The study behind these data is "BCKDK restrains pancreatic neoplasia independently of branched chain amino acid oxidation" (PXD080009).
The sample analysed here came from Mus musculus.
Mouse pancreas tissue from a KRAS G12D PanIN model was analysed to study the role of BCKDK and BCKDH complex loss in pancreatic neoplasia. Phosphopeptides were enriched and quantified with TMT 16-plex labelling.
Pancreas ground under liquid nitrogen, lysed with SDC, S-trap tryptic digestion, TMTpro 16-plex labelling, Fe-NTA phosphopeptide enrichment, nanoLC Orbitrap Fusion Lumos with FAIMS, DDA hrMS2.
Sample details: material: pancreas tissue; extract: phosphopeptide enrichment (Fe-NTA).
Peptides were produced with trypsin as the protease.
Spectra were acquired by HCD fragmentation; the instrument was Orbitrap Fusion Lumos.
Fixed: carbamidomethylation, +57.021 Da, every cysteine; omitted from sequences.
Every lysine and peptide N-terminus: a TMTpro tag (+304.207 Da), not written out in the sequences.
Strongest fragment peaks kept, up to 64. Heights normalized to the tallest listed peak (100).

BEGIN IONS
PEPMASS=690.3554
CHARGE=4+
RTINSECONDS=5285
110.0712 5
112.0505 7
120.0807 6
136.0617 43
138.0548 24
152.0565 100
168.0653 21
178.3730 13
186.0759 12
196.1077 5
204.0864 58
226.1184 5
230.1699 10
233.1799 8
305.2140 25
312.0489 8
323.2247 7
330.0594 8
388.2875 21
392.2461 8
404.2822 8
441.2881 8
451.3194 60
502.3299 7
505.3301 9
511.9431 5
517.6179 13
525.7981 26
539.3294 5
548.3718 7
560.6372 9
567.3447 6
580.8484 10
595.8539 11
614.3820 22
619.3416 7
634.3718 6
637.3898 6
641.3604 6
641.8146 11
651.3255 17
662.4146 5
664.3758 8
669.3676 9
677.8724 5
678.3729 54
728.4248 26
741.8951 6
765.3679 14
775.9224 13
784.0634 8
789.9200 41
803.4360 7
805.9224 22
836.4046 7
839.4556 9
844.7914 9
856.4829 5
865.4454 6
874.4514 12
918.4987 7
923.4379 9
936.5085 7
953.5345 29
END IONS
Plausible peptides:
1) GSSDNASKWS[Phospho]PPQNYK [very strong]
Mods: phosphorylation on S10
Explained intensity: 35%
Bond coverage: 11 of 15
Protein match: Abscission/NoCut checkpoint regulator (Zfyve19, Q9DAZ9)
Location: 60-75
Organism: Mus musculus
Measured neutral mass: 2757.392 Da
Annotation: 451.3194: y1; 678.3729: b8^2+; 953.5345: y5; 525.7981: y6^2+; 728.4248: y3; 305.2140: intact tag; 805.9224: b10-98^2+; 614.3820: y2; 651.3255: b4; 765.3679: b5; 923.4379: b7; 839.4556: y4-17; 669.3676: b8-18^2+; 936.5085: y5-17; 836.4046: b6; 856.4829: y4